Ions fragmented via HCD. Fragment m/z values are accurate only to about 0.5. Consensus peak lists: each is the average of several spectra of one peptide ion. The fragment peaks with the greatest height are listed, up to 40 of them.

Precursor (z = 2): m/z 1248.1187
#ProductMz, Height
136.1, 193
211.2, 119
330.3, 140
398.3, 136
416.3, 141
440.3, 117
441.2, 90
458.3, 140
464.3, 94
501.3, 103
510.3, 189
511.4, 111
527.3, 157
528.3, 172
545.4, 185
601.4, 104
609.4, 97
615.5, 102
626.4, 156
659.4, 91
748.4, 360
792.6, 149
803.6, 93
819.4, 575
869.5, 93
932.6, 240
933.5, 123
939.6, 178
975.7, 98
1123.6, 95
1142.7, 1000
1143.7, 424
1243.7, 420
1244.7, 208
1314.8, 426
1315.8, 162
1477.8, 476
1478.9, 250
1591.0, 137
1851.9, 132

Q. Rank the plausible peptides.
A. WQTEVSSSIYATPLIADINSDGK
Est. probability: 99%
Other contenders: none close

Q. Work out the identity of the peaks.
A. {"748.4": "y7", "819.4": "y8 +A", "932.6": "y9 +I", "1142.7": "y11 +PL", "1243.7": "y12 +T", "1314.8": "y13 +A", "1477.8": "y14 +Y", "1591.0": "y15 +I", "1851.9": "y18 +SSS", "416.3": "b3 +WQT", "545.4": "b4 +E", "615.5": "y6-18", "398.3": "b3-18", "527.3": "b4-18", "528.3": "b4-17", "626.4": "b5-18", "136.1": "Y immonium", "933.5": "y9 iso1", "1143.7": "y11 iso1", "1244.7": "y12 iso1", "1315.8": "y13 iso1", "1478.9": "y14 iso1"}

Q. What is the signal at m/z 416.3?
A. m/z: 416.3 | Ion: b3 | Description: the first 3 residues (WQT), charge 1+